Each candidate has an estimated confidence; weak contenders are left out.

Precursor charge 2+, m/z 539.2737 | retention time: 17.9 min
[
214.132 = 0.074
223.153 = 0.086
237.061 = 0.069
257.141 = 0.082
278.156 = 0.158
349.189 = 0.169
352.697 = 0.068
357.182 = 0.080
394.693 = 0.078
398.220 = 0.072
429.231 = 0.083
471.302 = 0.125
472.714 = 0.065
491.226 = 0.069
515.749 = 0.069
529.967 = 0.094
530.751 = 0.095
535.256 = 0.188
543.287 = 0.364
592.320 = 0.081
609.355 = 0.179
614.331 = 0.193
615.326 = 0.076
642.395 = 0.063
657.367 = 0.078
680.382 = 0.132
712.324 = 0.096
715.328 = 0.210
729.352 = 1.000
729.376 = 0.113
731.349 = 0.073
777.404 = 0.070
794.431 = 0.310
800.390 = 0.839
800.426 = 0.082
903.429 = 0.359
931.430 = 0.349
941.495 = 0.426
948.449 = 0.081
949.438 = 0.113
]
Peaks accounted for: 729.35: b6 | 800.39: b7 | 543.29: b4 | 931.43: b8 | 614.33: b5 | 535.26: y5 | 349.19: y3 | 278.16: y2 | 712.32: b6-NH3 | 530.75: parent-NH3^2 | 214.13: b1
Match: (+57.02)-RLTDADAMK
Confidence: 75%
Close rivals: RLTD(+57.02)ADAMK (5%)
The site of the modification is ambiguous.

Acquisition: Sampled organism(s): Homo sapiens. FreeStyle 293-F lysates; anti-FLAG (or streptavidin) enrichment on AssayMap Bravo; reduction, alkylation, trypsin/Lys-C digest; nanoElute C18 80 min gradient on timsTOF Pro, DDA-PASEF and DIA-PASEF; Mascot search and Skyline quantification. Conditions of this sample: strain: FreeStyle 293-F; material: cells; treatment: vehicle (DMSO); time: 10 min. Cleaved with trypsin.